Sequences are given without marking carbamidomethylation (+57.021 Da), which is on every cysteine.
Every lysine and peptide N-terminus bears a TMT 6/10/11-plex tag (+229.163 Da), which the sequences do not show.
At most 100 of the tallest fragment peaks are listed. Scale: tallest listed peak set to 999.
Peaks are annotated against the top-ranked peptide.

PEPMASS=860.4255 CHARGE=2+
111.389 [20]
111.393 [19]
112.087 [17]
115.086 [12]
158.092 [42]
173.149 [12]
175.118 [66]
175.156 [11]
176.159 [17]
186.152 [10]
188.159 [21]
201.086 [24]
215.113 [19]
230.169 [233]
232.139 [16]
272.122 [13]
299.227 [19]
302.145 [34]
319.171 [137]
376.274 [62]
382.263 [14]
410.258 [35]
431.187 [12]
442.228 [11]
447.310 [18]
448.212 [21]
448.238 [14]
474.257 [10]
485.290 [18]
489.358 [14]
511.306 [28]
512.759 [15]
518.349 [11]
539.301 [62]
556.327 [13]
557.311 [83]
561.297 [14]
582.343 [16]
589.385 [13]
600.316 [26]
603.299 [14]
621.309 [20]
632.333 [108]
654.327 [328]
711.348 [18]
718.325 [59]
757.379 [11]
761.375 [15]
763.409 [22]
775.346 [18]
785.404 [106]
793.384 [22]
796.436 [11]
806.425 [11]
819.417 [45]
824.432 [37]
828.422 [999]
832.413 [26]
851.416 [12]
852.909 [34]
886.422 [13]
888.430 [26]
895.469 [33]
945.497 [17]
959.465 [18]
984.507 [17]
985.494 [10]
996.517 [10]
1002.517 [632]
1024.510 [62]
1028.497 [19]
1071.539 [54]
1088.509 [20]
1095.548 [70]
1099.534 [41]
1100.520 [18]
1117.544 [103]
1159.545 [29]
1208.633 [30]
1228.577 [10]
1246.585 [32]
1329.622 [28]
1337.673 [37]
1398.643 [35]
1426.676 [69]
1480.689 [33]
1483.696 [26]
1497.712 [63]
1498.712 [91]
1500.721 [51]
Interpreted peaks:
immonium R-17 112.087
y1-17 158.092
y1 175.118
y2-17 215.113
intact tag 230.169
y2 232.139
int AEA 272.122
a1 299.227
y3-17 302.145
y3 319.171
b2-64 410.258
y4-17 431.187
y4 448.212
b2 474.257
b3-64 539.301
y5 561.297
b3 603.299
y6 632.333
b4-64 654.327
b5-64 711.348
b4 718.325
y7 761.375
b5 775.346
b6-64 824.432
precursor-64^2 828.422
y8 832.413
precursor-18^2 851.416
b6 888.430
b7-64 895.469
y9 945.497
b7 959.465
y10-18 984.507
y10-17 985.494
y10 1002.517
b8-64 1024.510
b8 1088.509
b9-64 1095.548
y11-18 1099.534
y11-17 1100.520
y11 1117.544
b9 1159.545
b10-64 1208.633
y12-18 1228.577
y12 1246.585
y13-64 1329.622
b11-64 1337.673
Best candidate: PM(ox)EDGLAEAIESGR, probability 0.75; P(ox)MEDGLAEAIESGR, probability 0.25
Positional isomers that this scan does not fully resolve.
Protein match: Elongation factor Tu, chloroplastic (CHLRE_12g516200v5, A8JHX9)
Taxon: Chlamydomonas reinhardtii

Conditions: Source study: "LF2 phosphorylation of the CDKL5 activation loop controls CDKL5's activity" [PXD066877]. The sample under study is from Chlamydomonas reinhardtii. Sample conditions: method: TMT 6-plex, Q Exactive Plus. Digestion enzyme: trypsin. Method used for fragmentation: HCD.